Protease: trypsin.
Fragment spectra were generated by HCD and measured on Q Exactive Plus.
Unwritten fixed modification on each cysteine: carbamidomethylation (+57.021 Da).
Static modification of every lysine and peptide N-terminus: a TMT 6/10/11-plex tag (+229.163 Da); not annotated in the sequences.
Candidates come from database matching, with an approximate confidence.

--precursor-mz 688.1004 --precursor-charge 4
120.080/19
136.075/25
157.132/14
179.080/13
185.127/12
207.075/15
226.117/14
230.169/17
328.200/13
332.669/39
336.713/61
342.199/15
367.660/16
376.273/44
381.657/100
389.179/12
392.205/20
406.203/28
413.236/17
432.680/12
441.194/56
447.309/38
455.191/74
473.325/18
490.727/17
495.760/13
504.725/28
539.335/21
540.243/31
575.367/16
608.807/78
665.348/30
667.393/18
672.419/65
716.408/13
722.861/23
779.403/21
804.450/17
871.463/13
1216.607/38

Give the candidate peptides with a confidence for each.
1. S(ph)HNNFVAIIDLPEGEHQYK (high)

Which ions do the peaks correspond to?
m/z 120.080: imm F
m/z 136.075: imm Y
m/z 157.132: int(AI-CO)
m/z 185.127: int(AI)
m/z 230.169: tag ion
m/z 332.669: b4-H3PO4++
m/z 342.199: int(IID)
m/z 376.273: y1
m/z 381.657: b4++
m/z 406.203: y8+++
m/z 413.236: int(AIID)
m/z 455.191: b5++
m/z 495.760: y6++
m/z 504.725: b6++
m/z 539.335: y2
m/z 540.243: b7++
m/z 608.807: y8++
m/z 665.348: y9++
m/z 667.393: y3
m/z 722.861: y10++
m/z 779.403: y11++
m/z 804.450: y4
m/z 871.463: y13++
m/z 1216.607: y8

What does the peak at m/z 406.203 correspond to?
That peak, m/z 406.203, is y8+++: the last 8 residues (PEGEHQYK), charge 3+.

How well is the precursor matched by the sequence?
The calculated m/z equals 688.0992; accordingly, the error equals +1.7 ppm.

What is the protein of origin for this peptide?
5'-AMP-activated protein kinase subunit beta-1b isoform X1 (prkab1b, A0AC58G692), residues 131 to 149.